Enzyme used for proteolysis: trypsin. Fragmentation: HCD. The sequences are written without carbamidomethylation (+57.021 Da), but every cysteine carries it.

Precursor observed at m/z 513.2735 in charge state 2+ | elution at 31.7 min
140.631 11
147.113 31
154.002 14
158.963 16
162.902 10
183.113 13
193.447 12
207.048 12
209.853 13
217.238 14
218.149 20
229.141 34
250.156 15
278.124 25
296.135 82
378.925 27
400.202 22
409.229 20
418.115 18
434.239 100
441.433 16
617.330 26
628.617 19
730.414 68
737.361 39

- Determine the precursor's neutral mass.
  Computed: 1024.532 Da. Method: (m/z − 1.00728) × 2.

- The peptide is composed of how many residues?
  Residues: 10.

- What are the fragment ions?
  147.113 [y1], 218.149 [y2], 617.330 [y6], 730.414 [y7], 434.239 [y8++], 296.135 [b3], 737.361 [b7], 278.124 [b3-H2O]

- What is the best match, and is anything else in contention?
  SAHLEQAAAK, 0.99

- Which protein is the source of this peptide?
  fructose-bisphosphate aldolase (B9G79_07520, A0A1Z3N7L0, Bdellovibrio bacteriovorus), residues 209 to 218.

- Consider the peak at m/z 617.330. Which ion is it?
  For m/z 617.330, the assignment is y6: the last 6 residues (EQAAAK), charge 1+.

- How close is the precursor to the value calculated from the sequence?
  From the calculated m/z, 513.2724, an error of +2.2 ppm follows.